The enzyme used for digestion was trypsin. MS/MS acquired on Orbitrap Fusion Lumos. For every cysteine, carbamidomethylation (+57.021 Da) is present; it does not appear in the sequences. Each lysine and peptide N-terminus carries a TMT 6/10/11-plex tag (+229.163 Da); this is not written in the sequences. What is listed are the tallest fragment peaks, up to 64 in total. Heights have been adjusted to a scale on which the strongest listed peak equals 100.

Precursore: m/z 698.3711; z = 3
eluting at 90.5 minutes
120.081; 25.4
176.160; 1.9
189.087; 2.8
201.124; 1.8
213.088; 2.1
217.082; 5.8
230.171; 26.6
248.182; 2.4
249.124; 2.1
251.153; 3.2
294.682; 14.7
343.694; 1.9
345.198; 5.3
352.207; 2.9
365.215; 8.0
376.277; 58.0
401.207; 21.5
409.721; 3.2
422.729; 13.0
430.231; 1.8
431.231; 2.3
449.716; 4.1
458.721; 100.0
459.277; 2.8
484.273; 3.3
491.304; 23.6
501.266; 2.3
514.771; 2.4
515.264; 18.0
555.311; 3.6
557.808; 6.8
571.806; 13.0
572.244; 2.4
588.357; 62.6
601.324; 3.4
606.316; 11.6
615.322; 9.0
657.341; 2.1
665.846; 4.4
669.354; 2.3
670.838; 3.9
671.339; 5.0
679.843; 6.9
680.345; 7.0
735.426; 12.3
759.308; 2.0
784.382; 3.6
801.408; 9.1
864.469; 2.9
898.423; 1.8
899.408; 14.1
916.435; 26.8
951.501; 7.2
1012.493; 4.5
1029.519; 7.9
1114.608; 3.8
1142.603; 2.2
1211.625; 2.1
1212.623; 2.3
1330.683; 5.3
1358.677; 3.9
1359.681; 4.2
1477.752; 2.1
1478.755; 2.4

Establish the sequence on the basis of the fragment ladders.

The 3+ precursor at m/z 698.3711 corresponds to a neutral mass of 2092.091 Da.

y-ion series, C-terminus onward, starting at 19.018 (water plus a proton):
y1 376.277: +357.259 = K(+229.16)
y2 491.304: +115.027 = D
y3 588.357: +97.053 = P
y4 735.426: +147.069 = F
y5 864.469: +129.043 = E
y6 951.501: +87.032 = S
Last y ion to whole peptide (MH+): 1141.60 = a gap, not read here

b series from the N-terminal end, starting value H+ (1.007):
b1 345.198: +344.191 = D with the terminal +229.16
b? 801.408: +456.210 = a gap, not read here
b? 916.435: +115.027 = D
b? 1029.519: +113.084 = L/I
b? 1142.603: +113.084 = L/I
b? 1358.677: +216.074 = possibly D + T, or E + S

These singly charged ions give only part of the sequence: D[456.210 Da]DLLSEFPDK. Leu and Ile weigh the same, so both are written L.

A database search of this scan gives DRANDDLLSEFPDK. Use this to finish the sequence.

456.210 = RAND (calculated 456.208)
Whole peptide: calculated 2092.084 Da, measured 2092.091.

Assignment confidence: 99%
Assigned peaks:
| m/z | ion |
|---|---|
| 120.08 | immonium F |
| 189.09 | int SE-28 |
| 201.12 | int LS |
| 213.09 | int PD |
| 217.08 | int SE |
| 230.17 | intact tag |
| 251.15 | b_2^2 |
| 294.68 | y_3^2 |
| 343.69 | b_4^2 |
| 345.20 | b_1 |
| 376.28 | y_1 |
| 401.21 | b_5^2 |
| 449.72 | b_6-18^2 |
| 458.72 | b_6^2 |
| 484.27 | b_2-17 |
| 491.30 | y_2 |
| 515.26 | b_7^2 |
| 555.31 | b_3-17 |
| 571.81 | b_8^2 |
| 588.36 | y_3 |
| 606.32 | b_9-18^2 |
| 615.32 | b_9^2 |
| 669.35 | b_4-17 |
| 670.84 | b_10-18^2 |
| 671.34 | b_10-18^2 iso1 |
| 679.84 | b_10^2 |
| 680.35 | b_10^2 iso1 |
| 735.43 | y_4 |
| 784.38 | b_5-17 |
| 801.41 | b_5 |
| 864.47 | y_5 |
| 898.42 | b_6-18 |
| 899.41 | b_6-17 |
| 916.44 | b_6 |
| 951.50 | y_6 |
| 1012.49 | b_7-17 |
| 1029.52 | b_7 |
| 1114.61 | a_8 |
| 1142.60 | b_8 |
| 1211.63 | b_9-18 |
| 1212.62 | b_9-18 iso1 |
| 1330.68 | a_10 |
| 1358.68 | b_10 |
| 1359.68 | b_10 iso1 |